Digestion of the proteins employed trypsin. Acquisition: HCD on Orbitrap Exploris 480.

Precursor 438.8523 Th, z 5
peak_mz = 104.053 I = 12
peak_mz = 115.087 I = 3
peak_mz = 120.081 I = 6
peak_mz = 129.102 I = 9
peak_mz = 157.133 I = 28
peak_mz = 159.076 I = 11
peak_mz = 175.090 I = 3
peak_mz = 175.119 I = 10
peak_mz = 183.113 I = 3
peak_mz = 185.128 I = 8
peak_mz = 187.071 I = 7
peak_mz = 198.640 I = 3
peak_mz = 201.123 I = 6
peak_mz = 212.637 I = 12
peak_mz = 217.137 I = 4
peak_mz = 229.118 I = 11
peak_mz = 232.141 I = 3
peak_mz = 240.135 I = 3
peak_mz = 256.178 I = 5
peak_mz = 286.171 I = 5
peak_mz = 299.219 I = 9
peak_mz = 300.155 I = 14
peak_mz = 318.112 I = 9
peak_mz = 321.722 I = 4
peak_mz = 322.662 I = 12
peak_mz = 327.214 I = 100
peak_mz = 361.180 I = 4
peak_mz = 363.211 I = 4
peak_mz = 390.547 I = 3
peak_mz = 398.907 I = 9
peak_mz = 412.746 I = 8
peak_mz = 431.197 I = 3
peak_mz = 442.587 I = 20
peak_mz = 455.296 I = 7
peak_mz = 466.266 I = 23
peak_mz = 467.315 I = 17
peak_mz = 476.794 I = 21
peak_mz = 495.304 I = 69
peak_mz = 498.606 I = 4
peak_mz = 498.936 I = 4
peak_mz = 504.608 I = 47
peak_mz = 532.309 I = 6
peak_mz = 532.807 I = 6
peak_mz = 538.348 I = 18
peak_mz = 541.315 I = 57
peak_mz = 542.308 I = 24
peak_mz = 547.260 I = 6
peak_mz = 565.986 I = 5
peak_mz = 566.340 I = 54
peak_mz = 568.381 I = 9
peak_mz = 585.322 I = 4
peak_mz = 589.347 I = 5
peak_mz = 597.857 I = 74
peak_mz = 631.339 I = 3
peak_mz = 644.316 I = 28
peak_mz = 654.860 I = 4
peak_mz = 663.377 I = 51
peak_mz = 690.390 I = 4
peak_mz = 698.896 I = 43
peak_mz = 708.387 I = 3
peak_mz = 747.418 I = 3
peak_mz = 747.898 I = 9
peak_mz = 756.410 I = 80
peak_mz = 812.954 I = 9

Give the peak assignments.
ion	m/z
y1	175.119
y6^2	363.211
y7^2	412.746
y8^2	476.794
y9^2	541.315
y10^2	597.857
y10^3	398.907
y11^2	663.377
y11^3	442.587
y12^2	698.896
y12^3	466.266
y13^2	756.410
y13^3	504.608
y14^2	812.954
y14^3	542.308
y15^3	565.986
b2	256.178
b3	327.214
b4^2	212.637
b5	495.304
b6	566.340
y6-NH3	708.387
y9-H2O^2	532.309
y9-NH3^2	532.807
y10-NH3^2	589.347
y11-NH3^2	654.860
y13-NH3^2	747.898
b2-NH3^2	120.081
a3	299.219
a6	538.348
AL-CO internal	157.133
DA-CO internal	159.076
LS-H2O internal	183.113
AL internal	185.128
DA internal	187.071
LS internal	201.123
LD internal	229.118
APA internal	240.135
ALD internal	300.155
DAM internal	318.112
LDAM internal	431.197
imm. M	104.053

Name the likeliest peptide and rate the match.
RVAPAALDAMIEKVGLSHRR
Posterior probability: 99%
Likely co-fragmented peptide: KIVNLCPWEGR [z=3] - y2 232.141, y3 361.180, b4 455.296, y4 547.260, b5 568.381, y5 644.316